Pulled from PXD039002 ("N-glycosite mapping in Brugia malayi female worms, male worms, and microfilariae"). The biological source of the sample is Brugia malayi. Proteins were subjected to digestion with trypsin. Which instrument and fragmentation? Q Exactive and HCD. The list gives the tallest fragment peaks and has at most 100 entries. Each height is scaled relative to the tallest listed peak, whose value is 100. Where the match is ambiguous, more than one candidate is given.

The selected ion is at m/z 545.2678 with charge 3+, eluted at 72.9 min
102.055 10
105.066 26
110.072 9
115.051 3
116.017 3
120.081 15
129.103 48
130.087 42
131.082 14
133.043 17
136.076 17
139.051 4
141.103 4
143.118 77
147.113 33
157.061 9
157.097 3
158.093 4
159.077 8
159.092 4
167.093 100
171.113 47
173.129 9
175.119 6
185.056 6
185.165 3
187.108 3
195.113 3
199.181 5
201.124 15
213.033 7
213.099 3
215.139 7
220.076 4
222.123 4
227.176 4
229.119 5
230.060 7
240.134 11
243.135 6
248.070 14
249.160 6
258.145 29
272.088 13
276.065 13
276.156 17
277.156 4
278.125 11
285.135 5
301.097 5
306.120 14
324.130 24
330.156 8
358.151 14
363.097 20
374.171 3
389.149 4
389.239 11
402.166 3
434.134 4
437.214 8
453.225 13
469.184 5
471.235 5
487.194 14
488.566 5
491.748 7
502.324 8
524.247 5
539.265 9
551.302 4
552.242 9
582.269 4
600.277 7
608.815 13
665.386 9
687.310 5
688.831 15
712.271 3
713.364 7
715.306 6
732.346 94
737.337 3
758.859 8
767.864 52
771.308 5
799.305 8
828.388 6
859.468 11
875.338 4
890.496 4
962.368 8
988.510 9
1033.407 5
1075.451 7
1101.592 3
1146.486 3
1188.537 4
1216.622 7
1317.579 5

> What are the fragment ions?
102.055 immonium E; 110.072 immonium H; 129.103 y1-H2O; 130.087 y1-NH3; 131.082 internal AS-CO; 133.043 immonium C(cam); 136.076 immonium Y; 143.118 a2; 147.113 y1; 159.077 internal AS; 171.113 b2; 199.181 internal LL-CO; 201.124 internal DI-CO; 215.139 internal IE-CO; 220.076 internal SC[+57.0215]-CO; 227.176 internal LL; 229.119 internal DI; 230.060 internal SC[+57.0215]-H2O; 240.134 b3-H2O; 243.135 internal IE; 248.070 internal SC[+57.0215]; 249.160 internal YL-CO; 258.145 b3; 276.065 internal C[+57.0215]D; 276.156 y2; 277.156 internal YL; 306.120 internal EH[+57.0215]-H2O; 324.130 internal EH[+57.0215]; 330.156 internal H[+57.0215]Y-CO; 358.151 internal H[+57.0215]Y; 363.097 internal SC[+57.0215]D; 389.149 internal C[+57.0215]DI; 389.239 y3; 434.134 internal ASC[+57.0215]D; 437.214 internal IEH[+57.0215]; 469.184 internal EH[+57.0215]Y-H2O; 471.235 internal H[+57.0215]YL; 487.194 internal EH[+57.0215]Y; 488.566 y11 3+; 502.324 y4; 539.265 parent-H2O 3+; 551.302 y8 2+; 552.242 internal DIEH[+57.0215]; 600.277 internal IEH[+57.0215]Y; 608.815 y9 2+; 665.386 y5; 688.831 y10 2+; 732.346 y11 2+; 758.859 y12-H2O 2+; 767.864 y12 2+; 859.468 y6; 988.510 y7; 1101.592 y8; 1216.622 y9

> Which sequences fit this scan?
VASC[+57.0215]DIEH[+57.0215]YLLEK [0.90]